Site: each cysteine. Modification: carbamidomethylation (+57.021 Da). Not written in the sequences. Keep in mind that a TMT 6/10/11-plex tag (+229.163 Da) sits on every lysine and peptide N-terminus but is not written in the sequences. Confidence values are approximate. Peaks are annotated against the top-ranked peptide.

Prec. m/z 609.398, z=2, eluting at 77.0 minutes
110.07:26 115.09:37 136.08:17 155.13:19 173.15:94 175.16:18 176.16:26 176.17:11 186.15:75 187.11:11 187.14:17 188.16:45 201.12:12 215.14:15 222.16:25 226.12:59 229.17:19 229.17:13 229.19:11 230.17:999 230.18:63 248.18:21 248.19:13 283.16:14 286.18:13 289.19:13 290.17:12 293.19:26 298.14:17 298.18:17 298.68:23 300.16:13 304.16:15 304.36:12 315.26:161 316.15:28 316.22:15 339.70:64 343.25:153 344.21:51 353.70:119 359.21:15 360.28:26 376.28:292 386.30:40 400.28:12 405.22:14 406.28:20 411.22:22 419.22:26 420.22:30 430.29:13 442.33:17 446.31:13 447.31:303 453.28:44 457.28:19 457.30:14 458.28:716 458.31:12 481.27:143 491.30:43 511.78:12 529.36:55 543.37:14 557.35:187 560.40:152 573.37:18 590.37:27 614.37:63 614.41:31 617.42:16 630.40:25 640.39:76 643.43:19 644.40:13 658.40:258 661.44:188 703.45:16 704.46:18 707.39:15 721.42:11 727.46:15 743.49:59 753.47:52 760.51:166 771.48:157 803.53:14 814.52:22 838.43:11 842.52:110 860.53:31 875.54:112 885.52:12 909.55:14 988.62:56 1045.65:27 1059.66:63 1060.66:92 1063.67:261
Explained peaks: 187.14 is internal TL-CO; 201.12 is internal VT; 215.14 is internal TL; 230.17 is intact tag; 286.18 is internal TLA; 298.14 is internal DVT-H2O; 315.26 is a1; 316.15 is internal DVT; 343.25 is b1; 376.28 is y1; 430.29 is a2; 447.31 is y2; 458.28 is b2; 529.36 is a3; 543.37 is y3-NH3; 557.35 is b3; 560.40 is y3; 630.40 is a4; 640.39 is b4-H2O; 643.43 is y4-H2O; 658.40 is b4; 661.44 is y4; 743.49 is y5-NH3; 753.47 is b5-H2O; 760.51 is y5; 771.48 is b5; 814.52 is a6; 842.52 is b6; 875.54 is y6
Top candidate: LDVTLAK
Est. probability: 0.99
Modifications: only the fixed ones | Molecular formula: C50[13C]8H102N10[15N]2O15 | Theoretical neutral mass: 1216.7797 Da | Share of listed intensity explained: 65% | Backbone bonds with an ion: 6 of 6 | From protein: Microtubule-associated protein 4 (MAP4, P27816) | Taxon: Homo sapiens | Observed mass: 1216.781 Da | Order taken from the database: none

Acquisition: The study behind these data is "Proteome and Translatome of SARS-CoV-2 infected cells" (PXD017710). Species of origin: Homo sapiens. Recorded for this sample: run type: fraction series; material: cells; fraction: 6. Digestion: trypsin. Precursors were fragmented using HCD; instrument: Q Exactive HF.